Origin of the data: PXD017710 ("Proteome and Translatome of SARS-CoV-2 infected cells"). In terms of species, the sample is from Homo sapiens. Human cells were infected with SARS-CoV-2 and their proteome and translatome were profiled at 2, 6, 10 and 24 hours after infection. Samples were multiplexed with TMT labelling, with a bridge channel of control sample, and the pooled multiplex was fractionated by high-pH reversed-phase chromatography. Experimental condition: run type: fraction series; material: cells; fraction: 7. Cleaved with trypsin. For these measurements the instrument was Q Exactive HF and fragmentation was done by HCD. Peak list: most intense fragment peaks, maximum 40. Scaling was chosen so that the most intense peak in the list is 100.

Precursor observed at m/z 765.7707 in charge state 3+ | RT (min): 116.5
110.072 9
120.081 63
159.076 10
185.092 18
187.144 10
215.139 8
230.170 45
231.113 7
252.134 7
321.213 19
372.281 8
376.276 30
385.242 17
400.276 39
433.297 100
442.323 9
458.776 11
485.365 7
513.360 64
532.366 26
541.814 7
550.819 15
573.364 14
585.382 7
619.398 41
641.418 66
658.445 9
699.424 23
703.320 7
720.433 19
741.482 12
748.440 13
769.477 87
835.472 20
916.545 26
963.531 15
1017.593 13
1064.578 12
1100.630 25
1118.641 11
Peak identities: 376.276 -> y1; 433.297 -> y2; 532.366 -> y3; 619.398 -> y4; 748.440 -> y5; 835.472 -> y6; 963.531 -> y8; 1064.578 -> y9; 400.276 -> b2; 513.360 -> b3; 641.418 -> b4; 769.477 -> b5; 916.545 -> b6; 1017.593 -> b7; 1118.641 -> b8; 1100.630 -> b8-H2O; 372.281 -> a2; 485.365 -> a3; 741.482 -> a5; 159.076 -> internal-TG; 187.144 -> internal-TI-CO; 215.139 -> internal-TI; 120.081 -> F immonium; 230.170 -> cleaved tag
Potential peptides:
1. (tmt)-GLIQQFTTITGASESVGK(tmt)	0.99
PTMs: a TMT 6/10/11-plex tag on the N-terminus and a TMT 6/10/11-plex tag on K18
Intensity explained: 79%
Bonds covered: 15 of 17
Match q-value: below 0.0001
From protein: UBX domain-containing protein 7 (UBXN7, O94888)
Location: 15-32
Measured neutral mass: 2294.290 Da